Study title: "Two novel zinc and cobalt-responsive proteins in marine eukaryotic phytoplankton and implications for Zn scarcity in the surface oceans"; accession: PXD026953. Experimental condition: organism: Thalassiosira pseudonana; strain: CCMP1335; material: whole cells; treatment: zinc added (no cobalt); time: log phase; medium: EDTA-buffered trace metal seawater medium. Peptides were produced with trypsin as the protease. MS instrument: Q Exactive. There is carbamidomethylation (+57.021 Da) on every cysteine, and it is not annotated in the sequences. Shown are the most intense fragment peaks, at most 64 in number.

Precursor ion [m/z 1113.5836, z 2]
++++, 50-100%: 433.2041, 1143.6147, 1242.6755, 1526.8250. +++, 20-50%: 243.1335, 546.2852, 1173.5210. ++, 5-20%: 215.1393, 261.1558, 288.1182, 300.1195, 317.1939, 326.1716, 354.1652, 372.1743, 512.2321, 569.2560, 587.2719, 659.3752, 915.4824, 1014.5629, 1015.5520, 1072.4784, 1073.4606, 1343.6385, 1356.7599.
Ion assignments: 261.1558 -> y2 +NK; 433.2041 -> y4 +GD; 546.2852 -> y5 +L; 659.3752 -> y6 +L; 915.4824 -> y8 +QQ; 1014.5629 -> y9 +V; 1143.6147 -> y10 +E; 1242.6755 -> y11 +V; 1526.8250 -> y14 +GNI; 243.1335 -> b2 +IE; 587.2719 -> b6; 326.1716 -> b3-18; 512.2321 -> b5-18; 569.2560 -> b6-18; 215.1393 -> a2; 288.1182 -> internal TAD
First choice: IETADGIGNIVEVQQLLGDNK
Probability: 0.99
Molecular formula: C95H160N26O35
Calculated mass: 2225.1539 Da
Precursor error: -0.6 ppm
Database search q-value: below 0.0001
From protein: ATP synthase subunit beta, chloroplastic (atpB, A0T0R6)
Position in protein: 36-56
Observed mass: 2225.153 Da
Order not shown by the fragments: I1-E2, T3-G6, G8-I10, G18-D19, N20-K21